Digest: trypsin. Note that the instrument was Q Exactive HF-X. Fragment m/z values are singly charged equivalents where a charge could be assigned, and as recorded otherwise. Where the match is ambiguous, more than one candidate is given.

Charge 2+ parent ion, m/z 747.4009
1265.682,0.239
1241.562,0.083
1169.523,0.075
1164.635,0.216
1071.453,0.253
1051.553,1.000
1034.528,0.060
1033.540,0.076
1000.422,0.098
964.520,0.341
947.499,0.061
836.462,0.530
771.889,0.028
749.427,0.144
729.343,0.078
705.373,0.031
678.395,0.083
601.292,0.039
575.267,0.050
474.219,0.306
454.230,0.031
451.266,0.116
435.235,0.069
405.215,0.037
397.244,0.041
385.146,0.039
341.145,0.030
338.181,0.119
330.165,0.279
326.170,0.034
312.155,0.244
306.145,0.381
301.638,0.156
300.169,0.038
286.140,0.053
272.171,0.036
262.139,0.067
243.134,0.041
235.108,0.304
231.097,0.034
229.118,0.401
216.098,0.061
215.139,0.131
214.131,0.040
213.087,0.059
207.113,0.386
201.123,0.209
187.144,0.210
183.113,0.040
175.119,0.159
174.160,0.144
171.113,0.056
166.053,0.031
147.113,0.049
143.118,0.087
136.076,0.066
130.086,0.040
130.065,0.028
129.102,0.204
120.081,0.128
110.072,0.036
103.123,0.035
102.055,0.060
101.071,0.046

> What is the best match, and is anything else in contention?
VETLSQSANIIYR [confident]

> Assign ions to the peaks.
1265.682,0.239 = y_11
1241.562,0.083 = unassigned
1169.523,0.075 = unassigned
1164.635,0.216 = y_10
1071.453,0.253 = unassigned
1051.553,1.000 = y_9
1034.528,0.060 = y_9-17
1033.540,0.076 = y_9-18
1000.422,0.098 = unassigned
964.520,0.341 = y_8
947.499,0.061 = y_8-17
836.462,0.530 = y_7
771.889,0.028 = unassigned
749.427,0.144 = y_6
729.343,0.078 = unassigned
705.373,0.031 = unassigned
678.395,0.083 = y_5
601.292,0.039 = unassigned
575.267,0.050 = unassigned
474.219,0.306 = unassigned
454.230,0.031 = unassigned
451.266,0.116 = y_3
435.235,0.069 = unassigned
405.215,0.037 = unassigned
397.244,0.041 = unassigned
385.146,0.039 = unassigned
341.145,0.030 = unassigned
338.181,0.119 = y_2
330.165,0.279 = b_3
326.170,0.034 = unassigned
312.155,0.244 = b_3-18
306.145,0.381 = unassigned
301.638,0.156 = unassigned
300.169,0.038 = unassigned
286.140,0.053 = unassigned
272.171,0.036 = unassigned
262.139,0.067 = unassigned
243.134,0.041 = unassigned
235.108,0.304 = unassigned
231.097,0.034 = internal ET
229.118,0.401 = b_2
216.098,0.061 = internal SQ
215.139,0.131 = internal TL
214.131,0.040 = unassigned
213.087,0.059 = internal ET-18
207.113,0.386 = unassigned
201.123,0.209 = a_2
187.144,0.210 = internal TL-28
183.113,0.040 = unassigned
175.119,0.159 = y_1
174.160,0.144 = unassigned
171.113,0.056 = unassigned
166.053,0.031 = unassigned
147.113,0.049 = unassigned
143.118,0.087 = unassigned
136.076,0.066 = immonium Y
130.086,0.040 = unassigned
130.065,0.028 = unassigned
129.102,0.204 = unassigned
120.081,0.128 = unassigned
110.072,0.036 = unassigned
103.123,0.035 = unassigned
102.055,0.060 = immonium E
101.071,0.046 = immonium Q

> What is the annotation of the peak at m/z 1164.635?
What appears at m/z 1164.635 is y_10, namely the last 10 residues (LSQSANIIYR), charge 1+.

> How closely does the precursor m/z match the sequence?
The m/z calculates to 747.4016, so the error is -0.9 ppm.

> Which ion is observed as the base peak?
The peak at m/z 1051.553 belongs to y_9, i.e. the last 9 residues (SQSANIIYR), charge 1+.